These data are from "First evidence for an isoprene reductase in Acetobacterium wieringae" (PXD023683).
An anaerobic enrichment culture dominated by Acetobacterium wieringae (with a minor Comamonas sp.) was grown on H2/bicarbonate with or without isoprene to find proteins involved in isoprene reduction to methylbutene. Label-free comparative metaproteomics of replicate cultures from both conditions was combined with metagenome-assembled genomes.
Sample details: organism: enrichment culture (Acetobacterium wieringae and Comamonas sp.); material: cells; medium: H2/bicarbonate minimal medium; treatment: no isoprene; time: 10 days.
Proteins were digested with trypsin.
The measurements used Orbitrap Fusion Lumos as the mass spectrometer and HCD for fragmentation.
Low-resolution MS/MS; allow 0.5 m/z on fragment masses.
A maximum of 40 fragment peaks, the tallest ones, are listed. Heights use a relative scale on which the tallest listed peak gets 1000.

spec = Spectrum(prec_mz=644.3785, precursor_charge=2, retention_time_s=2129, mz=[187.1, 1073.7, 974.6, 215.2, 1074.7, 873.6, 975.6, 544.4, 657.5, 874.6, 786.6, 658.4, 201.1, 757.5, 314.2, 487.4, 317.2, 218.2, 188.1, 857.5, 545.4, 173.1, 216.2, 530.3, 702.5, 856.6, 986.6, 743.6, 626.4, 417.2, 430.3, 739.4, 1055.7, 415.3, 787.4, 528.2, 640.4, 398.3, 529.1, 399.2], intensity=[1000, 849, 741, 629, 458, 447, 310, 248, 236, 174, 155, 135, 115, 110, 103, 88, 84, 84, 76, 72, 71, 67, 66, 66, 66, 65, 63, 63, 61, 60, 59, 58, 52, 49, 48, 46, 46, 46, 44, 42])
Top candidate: TIVTSELGGLVAK [near certain]
Modified residues: none
Molecular formula: C57H102N14O19
Theoretical neutral mass: 1286.7446 Da
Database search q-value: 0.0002
Neutral mass: 1286.742 Da
Residues the ladder does not order: T1-I2, A12-K13
Assignments:
  187.1 a2
  1073.7 y11
  974.6 y10
  215.2 b2
  1074.7 y11 iso1
  873.6 y9
  975.6 y10 iso1
  544.4 y6
  657.5 y7
  874.6 y9 iso1
  786.6 y8
  201.1 y2-NH3
  314.2 b3
  487.4 y5
  317.2 y3
  218.2 y2
  545.4 y6 iso1
  856.6 y9-NH3
  430.3 y4
  1055.7 y11-H2O
  415.3 b4
  787.4 y8 iso1
  640.4 y7-NH3